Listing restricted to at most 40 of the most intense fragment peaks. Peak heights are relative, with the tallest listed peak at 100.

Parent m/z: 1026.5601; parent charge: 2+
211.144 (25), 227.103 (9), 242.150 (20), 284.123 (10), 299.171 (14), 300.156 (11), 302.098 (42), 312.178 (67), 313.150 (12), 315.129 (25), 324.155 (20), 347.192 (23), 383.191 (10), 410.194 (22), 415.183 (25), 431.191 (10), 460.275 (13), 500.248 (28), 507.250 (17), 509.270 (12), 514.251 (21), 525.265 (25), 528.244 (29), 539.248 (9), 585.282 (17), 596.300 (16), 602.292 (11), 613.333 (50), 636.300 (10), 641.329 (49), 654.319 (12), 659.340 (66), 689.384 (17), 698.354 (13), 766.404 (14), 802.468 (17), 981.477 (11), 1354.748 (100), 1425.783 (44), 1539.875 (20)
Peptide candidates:
  DGEIVIAPVLALSLSFDHR - 90%
Modified residues: none | Calculated mass: 2051.1051 Da | Matched intensity: 32% | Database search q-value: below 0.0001 | Source protein: Dihydrolipoamide acetyltransferase component of pyruvate dehydrogenase complex (pdhC, A0A0B6AUJ8) | Protein positions: 387-405 | Observed mass: 2051.106 Da | Stretches of unproven order: D1-E3, P8-D17, H18-R19
Identified fragments: 1354.748 is y12 | 312.178 is y2 | 1425.783 is y13 | 302.098 is b3 | 415.183 is b4 | 514.251 is b5 | 300.156 is int. GEI

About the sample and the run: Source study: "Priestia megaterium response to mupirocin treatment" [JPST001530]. The origin of the sample is Priestia megaterium NBRC 15308 = ATCC 14581. Sample conditions: strain: NBRC 15308 (ATCC 14581). The proteins were cleaved with trypsin. MS/MS acquired on Q Exactive.